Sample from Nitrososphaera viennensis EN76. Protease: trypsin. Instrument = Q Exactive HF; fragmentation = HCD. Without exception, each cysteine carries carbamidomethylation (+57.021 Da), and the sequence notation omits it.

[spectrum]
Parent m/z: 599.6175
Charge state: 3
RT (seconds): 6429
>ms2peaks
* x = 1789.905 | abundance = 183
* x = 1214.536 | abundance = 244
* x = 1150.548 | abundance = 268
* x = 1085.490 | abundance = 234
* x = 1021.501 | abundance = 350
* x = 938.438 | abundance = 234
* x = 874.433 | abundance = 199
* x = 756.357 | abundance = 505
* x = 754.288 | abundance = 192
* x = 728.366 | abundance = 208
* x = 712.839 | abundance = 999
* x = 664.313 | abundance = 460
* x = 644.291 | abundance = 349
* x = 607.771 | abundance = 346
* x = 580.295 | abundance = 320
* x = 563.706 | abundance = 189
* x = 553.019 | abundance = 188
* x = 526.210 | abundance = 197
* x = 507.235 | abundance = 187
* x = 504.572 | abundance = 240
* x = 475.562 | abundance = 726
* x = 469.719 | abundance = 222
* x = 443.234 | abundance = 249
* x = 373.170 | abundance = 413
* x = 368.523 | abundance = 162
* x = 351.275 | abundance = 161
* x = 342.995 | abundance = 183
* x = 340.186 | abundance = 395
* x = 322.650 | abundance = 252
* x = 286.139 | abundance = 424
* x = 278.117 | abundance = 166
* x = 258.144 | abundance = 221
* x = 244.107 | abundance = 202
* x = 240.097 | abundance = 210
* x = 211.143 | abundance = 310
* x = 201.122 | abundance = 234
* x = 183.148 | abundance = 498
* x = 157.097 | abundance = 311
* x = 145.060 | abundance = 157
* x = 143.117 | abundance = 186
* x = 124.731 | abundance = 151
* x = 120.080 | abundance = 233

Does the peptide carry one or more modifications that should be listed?
Yes. Modification entry: oxidation on M13.

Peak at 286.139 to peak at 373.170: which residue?
The distance between the peaks is 87.031, which fits the residue mass of serine (S), 87.032.

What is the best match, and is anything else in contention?
DGLSPLEFFFHAM[Oxidation]GGR
Estimated probability: 99%

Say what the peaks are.
120.08  imm F
145.06  a2
183.15  internal PL-CO
201.12  internal LS
211.14  internal PL
258.14  a3
286.14  b3
322.65  y6++
340.19  internal PLE
373.17  b4
443.23  y5-CH4SO
469.72  y8++
504.57  y13+++
507.24  y5
580.30  y6-CH4SO
607.77  y10++
644.29  y6
664.31  y11++
712.84  y12++
756.36  y13++
874.43  y8-CH4SO
938.44  y8
1021.50  y9-CH4SO
1085.49  y9
1214.54  y10